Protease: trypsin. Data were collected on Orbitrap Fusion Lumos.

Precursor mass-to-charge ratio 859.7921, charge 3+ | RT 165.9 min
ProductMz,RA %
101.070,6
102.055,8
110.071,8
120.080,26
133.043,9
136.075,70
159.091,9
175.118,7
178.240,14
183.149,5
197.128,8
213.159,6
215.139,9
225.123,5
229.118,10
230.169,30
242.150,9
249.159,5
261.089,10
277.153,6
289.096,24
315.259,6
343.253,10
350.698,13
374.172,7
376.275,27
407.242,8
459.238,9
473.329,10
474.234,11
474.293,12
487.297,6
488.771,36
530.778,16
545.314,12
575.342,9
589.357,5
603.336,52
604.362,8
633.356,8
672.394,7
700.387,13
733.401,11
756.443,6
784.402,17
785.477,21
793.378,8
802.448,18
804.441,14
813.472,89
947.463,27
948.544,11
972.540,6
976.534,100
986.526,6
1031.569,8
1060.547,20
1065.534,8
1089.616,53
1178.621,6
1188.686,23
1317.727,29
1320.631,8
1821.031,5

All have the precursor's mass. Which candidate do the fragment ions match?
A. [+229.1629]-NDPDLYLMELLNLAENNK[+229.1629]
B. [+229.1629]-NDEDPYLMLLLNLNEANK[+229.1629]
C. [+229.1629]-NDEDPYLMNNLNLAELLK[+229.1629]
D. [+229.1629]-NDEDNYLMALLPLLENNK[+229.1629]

A fits best.

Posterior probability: 99%
Fragment matches:
- imm(E), 102.055
- imm(Y), 136.075
- cleaved tag, 230.169
- internal-LME, 374.172
- y1, 376.275
- b2, 459.238
- y3, 604.362
- y4, 733.401
- b5, 784.402
- y5, 804.441
- b6, 947.463
- y7, 1031.569
- b7, 1060.547
- b9, 1320.631